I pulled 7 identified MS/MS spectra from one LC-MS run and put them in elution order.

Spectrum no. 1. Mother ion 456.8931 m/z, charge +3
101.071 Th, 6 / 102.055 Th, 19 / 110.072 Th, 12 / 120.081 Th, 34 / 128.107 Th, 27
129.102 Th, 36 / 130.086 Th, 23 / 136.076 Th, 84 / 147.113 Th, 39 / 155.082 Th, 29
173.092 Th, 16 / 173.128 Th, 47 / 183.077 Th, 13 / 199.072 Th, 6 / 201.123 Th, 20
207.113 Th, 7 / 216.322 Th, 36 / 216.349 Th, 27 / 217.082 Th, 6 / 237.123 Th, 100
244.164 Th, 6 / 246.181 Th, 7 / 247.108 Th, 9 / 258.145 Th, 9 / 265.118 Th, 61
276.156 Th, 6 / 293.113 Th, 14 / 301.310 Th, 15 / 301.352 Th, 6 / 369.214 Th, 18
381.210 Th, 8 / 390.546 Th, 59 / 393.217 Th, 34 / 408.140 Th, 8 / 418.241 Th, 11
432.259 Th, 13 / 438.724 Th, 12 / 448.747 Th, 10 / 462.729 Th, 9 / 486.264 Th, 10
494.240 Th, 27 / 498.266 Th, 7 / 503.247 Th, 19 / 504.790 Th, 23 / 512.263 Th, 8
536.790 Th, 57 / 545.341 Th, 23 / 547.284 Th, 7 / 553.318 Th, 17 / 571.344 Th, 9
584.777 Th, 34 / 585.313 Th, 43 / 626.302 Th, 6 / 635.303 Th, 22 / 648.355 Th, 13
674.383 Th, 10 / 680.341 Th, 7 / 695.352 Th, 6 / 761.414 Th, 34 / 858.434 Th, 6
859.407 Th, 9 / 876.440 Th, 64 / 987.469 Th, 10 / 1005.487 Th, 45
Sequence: VTYEDSEIREK (99%)
Protein: G-protein coupled receptor 22 (Gpr22, Q8BZL4) | Position in protein: 413-423 | Measured neutral mass: 1367.657 Da
Peaks accounted for: 102.055: immonium E, 129.102: y1-18, 130.086: y1-17, 136.076: immonium Y, 147.113: y1, 173.128: a2, 199.072: internal-SE-18, 201.123: b2, 217.082: internal-SE, 237.123: internal-TY-28, 247.108: internal-TY-18, 258.145: y2-18, 265.118: internal-TY, 276.156: y2, 293.113: internal-YE, 381.210: y6^2, 408.140: internal-YED, 432.259: y3, 438.724: y7^2, 486.264: internal-SEIR, 494.240: y8-18^2, 503.247: y8^2, 545.341: y4, 584.777: y9^2, 626.302: y10-18^2, 635.303: y10^2, 674.383: y5, 761.414: y6, 858.434: y7-18, 859.407: y7-17, 876.440: y7, 987.469: y8-18, 1005.487: y8

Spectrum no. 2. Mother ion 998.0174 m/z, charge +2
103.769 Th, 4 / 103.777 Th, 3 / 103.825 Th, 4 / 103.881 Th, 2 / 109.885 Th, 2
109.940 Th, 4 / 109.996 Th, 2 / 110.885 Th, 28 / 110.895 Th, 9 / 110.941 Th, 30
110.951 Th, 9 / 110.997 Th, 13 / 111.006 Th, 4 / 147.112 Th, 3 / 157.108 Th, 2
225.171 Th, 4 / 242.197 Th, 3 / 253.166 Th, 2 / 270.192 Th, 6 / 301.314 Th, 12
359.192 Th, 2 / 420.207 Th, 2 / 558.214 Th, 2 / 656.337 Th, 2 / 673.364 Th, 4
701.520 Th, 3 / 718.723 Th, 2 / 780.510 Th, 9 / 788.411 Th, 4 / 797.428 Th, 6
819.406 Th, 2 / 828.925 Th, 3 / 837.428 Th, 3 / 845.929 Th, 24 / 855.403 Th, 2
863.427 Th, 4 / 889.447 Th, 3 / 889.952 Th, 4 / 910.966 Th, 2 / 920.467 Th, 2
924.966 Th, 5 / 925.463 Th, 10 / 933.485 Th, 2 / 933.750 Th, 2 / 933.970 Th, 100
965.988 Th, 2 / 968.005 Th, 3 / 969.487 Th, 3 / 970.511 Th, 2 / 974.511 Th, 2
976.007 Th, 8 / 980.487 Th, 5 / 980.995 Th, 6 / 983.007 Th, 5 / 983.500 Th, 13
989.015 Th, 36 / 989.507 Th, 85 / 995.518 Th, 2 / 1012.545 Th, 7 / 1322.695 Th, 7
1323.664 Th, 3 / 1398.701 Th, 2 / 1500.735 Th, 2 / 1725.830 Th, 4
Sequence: RIPQSTLSEFYPRDSAK (99%)
Protein: V-type proton ATPase subunit B, brain isoform (Atp6v1b2, P62814) | Position in protein: 494-510 | Measured neutral mass: 1994.020 Da
Peaks accounted for: 147.112: y1, 242.197: a2, 253.166: b2-17, 270.192: b2, 420.207: y4, 656.337: y6-17, 673.364: y6, 788.411: b13^2, 819.406: y7-17, 837.428: b14-17^2, 845.929: b14^2, 863.427: y15^2, 889.447: b15^2, 889.952: b15^2 iso1, 910.966: y16-18^2, 924.966: b16^2, 925.463: b16^2 iso1, 983.500: y8, 989.015: precursor-18^2, 989.507: precursor-17^2, 995.518: b9-17, 1012.545: b9, 1322.695: b11, 1500.735: y13, 1725.830: y15

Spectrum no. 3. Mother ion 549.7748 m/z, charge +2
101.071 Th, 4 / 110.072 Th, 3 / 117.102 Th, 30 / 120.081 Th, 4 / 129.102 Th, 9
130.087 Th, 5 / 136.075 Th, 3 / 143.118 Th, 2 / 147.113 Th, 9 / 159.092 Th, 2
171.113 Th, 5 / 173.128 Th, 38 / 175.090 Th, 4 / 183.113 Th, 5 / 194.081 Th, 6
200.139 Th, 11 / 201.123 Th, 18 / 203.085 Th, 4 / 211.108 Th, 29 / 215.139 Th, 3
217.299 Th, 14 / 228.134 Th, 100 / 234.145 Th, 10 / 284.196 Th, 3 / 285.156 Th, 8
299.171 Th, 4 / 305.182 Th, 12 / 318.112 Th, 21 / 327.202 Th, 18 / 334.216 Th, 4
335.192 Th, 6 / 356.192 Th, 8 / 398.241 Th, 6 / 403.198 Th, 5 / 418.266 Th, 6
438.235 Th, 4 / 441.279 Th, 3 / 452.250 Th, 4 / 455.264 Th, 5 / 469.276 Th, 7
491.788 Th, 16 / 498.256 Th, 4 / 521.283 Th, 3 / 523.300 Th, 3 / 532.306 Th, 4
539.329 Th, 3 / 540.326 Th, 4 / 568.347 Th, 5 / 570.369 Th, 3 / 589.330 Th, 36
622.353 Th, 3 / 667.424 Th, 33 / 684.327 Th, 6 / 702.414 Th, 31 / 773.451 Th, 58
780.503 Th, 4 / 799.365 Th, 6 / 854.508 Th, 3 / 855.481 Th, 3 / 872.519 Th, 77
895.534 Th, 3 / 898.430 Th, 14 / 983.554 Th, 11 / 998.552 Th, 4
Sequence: TVVDWYTSK (99%)
Protein: Sacsin (Sacs, Q9JLC8) | Position in protein: 1232-1240 | Measured neutral mass: 1097.535 Da
Peaks accounted for: 129.102: y1-18, 130.087: y1-17, 136.075: immonium Y, 147.113: y1, 159.092: immonium W, 173.128: a2, 183.113: b2-18, 201.123: b2, 234.145: y2, 335.192: y3, 498.256: y4, 799.365: y6, 898.430: y7
Likely interfering peptide: VQVALGNIASK [z=2] - 228.134: b2, 305.182: y3, 327.202: b3, 398.241: b4, 418.266: y4, 532.306: y5, 568.347: b6, 589.330: y6, 702.414: y7, 773.451: y8, 872.519: y9

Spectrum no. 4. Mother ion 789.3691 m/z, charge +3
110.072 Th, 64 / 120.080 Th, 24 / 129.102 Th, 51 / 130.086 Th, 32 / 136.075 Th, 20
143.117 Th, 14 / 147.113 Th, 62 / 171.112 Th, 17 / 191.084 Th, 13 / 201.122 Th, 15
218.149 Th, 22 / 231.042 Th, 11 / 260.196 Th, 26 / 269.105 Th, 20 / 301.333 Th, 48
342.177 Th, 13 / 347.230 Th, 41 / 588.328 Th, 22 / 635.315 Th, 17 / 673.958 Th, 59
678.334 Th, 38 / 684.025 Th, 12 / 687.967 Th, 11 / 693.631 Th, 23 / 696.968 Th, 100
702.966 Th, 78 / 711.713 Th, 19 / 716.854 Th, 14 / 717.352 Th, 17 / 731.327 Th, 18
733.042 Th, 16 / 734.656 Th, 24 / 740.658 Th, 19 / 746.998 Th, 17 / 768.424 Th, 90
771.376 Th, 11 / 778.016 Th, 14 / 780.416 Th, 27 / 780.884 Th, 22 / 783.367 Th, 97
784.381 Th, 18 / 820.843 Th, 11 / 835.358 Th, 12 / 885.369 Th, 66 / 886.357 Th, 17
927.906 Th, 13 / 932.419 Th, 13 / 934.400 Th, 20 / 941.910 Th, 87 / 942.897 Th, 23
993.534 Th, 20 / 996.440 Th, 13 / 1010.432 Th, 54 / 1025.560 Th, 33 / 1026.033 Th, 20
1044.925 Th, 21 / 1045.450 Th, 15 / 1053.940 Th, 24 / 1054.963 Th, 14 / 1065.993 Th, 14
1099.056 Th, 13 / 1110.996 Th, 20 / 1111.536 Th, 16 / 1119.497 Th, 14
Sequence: SMDESRLDREYEEEIHSLK (90%)
Protein: SynGAP alpha2 isoform (Syngap1, A0A2S1B6B8) | Position in protein: 1168-1186 | Measured neutral mass: 2365.085 Da
Peaks accounted for: 110.072: immonium H, 129.102: y1-18, 130.086: y1-17, 136.075: immonium Y, 147.113: y1, 191.084: a2, 260.196: y2, 347.230: y3, 678.334: y16^3, 716.854: y11^2, 717.352: y11^2 iso1, 783.367: precursor-18^3, 820.843: b13^2, 885.369: b14^2, 934.400: b8, 941.910: b15^2, 1010.432: b16^2, 1045.450: b17-17^2, 1053.940: b17^2, 1065.993: y17-17^2

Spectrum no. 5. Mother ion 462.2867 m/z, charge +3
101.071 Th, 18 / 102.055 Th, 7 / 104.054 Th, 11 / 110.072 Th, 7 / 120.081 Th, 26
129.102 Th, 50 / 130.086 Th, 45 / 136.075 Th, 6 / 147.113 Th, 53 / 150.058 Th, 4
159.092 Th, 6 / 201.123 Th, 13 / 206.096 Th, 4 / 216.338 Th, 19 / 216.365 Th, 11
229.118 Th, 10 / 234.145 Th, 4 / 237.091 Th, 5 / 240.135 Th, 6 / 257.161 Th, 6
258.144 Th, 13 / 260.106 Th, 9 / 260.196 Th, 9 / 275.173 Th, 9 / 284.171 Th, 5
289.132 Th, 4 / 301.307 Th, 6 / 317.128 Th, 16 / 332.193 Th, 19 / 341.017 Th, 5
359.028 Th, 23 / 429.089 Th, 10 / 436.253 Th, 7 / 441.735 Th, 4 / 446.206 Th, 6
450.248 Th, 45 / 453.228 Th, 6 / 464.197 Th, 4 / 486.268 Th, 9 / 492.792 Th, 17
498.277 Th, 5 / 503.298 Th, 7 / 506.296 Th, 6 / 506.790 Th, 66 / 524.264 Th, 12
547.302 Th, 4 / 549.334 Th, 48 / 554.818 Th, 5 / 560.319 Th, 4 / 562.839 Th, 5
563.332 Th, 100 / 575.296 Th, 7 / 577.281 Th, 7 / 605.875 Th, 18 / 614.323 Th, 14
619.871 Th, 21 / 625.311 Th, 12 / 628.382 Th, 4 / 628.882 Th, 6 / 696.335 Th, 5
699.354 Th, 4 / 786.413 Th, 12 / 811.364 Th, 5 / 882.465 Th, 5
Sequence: NRIRVMELLLK (90%)
Protein: Ankyrin-3 (Ank3, G5E8K5) | Position in protein: 394-404 | Measured neutral mass: 1383.838 Da
Peaks accounted for: 102.055: immonium E, 104.054: immonium M, 129.102: y1-18, 130.086: y1-17, 147.113: y1, 260.196: y2, 441.735: b7-17^2, 450.248: b7^2, 498.277: b8-17^2, 506.790: b8^2, 554.818: b9-17^2, 563.332: b9^2, 619.871: b10^2, 882.465: b7-17
Likely interfering peptide: RISEQFTAMFR [z=3] - 453.228: y3, 486.268: b4, 524.264: y4, 614.323: b5, 625.311: y5

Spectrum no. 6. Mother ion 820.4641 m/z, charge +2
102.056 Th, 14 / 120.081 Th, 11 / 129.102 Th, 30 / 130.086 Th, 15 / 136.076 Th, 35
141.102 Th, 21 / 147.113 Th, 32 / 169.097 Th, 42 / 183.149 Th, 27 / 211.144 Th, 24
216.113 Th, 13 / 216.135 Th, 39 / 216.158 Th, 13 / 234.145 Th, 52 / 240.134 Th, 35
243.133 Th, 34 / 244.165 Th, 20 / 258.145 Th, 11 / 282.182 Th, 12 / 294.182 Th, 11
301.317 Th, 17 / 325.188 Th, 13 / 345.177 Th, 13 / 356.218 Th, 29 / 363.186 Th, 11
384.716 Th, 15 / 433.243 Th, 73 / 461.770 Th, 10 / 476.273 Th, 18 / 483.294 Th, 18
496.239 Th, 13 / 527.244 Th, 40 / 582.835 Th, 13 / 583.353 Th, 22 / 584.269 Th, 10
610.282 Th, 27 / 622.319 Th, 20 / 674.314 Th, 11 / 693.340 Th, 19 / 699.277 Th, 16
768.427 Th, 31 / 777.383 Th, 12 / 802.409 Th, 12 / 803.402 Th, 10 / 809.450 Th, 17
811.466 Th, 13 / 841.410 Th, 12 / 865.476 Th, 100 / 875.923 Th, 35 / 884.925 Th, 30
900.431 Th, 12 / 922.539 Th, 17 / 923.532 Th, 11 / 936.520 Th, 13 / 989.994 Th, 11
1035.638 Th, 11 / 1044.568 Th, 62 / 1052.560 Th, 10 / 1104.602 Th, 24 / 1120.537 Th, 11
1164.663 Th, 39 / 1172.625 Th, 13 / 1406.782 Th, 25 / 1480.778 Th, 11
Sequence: ILRAEPEILELESK (99%)
Protein: A-kinase anchor protein 12 (Akap12, Q9WTQ5) | Position in protein: 1492-1505 | Measured neutral mass: 1638.914 Da
Peaks accounted for: 102.056: immonium E, 129.102: y1-18, 130.086: y1-17, 147.113: y1, 216.135: y2-18, 234.145: y2, 345.177: y3-18, 356.218: internal-EIL, 363.186: y3, 461.770: b8^2, 476.273: y4, 582.835: b10^2, 583.353: b5, 809.450: b7, 811.466: precursor-18^2, 922.539: b8, 1035.638: b9, 1164.663: b10, 1406.782: b12
Likely interfering peptide: LPEDDEPPARPPAPAGASPLAEPAAPPSTPAAPK [z=4] - 211.144: b2, 244.165: y2, 483.294: y5, 768.427: y8, 865.476: y9, 936.520: y10, 1104.602: y12

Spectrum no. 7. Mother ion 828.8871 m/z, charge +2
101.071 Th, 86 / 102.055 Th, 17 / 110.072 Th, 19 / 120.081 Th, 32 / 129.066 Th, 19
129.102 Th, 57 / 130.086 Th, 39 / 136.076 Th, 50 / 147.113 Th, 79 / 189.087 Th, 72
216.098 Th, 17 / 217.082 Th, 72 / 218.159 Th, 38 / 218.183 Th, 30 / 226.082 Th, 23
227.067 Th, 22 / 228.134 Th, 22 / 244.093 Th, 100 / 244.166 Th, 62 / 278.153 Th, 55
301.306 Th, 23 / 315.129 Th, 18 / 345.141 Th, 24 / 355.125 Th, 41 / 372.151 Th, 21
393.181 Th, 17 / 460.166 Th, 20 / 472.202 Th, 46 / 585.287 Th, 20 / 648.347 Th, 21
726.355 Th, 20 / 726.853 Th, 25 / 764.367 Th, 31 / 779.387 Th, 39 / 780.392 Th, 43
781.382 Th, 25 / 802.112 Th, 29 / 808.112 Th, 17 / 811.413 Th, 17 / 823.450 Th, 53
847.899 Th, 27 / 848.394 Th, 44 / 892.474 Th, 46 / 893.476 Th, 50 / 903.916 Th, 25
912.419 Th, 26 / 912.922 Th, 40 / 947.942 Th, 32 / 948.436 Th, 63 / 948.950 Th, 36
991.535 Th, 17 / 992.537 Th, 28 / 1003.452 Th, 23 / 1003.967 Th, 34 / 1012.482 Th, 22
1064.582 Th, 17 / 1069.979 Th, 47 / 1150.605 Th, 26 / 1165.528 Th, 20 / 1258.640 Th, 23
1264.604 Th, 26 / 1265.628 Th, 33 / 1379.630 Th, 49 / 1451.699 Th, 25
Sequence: GAYSLSIRDWDDMK (90%)
Protein: Tyrosine-protein kinase Fyn (Fyn, P39688) | Position in protein: 183-196 | Measured neutral mass: 1655.760 Da
Peaks accounted for: 101.071: a2, 129.066: b2, 129.102: y1-18, 130.086: y1-17, 136.076: immonium Y, 147.113: y1, 278.153: y2, 393.181: y3, 1165.528: y9, 1264.604: b11, 1379.630: b12
Likely interfering peptide: SEQDQAENEGEDSAVLMERLCK [z=3] - 217.082: b2, 345.141: b3, 460.166: b4, 648.347: y5, 779.387: y6, 892.474: y7

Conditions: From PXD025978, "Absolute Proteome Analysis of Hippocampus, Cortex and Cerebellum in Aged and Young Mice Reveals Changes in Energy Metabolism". Taxonomy: Mus musculus. Sample details: strain: C57BL/10J; extract: SDS lysate, MED FASP LysC and trypsin digest. Proteins were subjected to digestion with trypsin. Data were collected with HCD fragmentation on Q Exactive HF.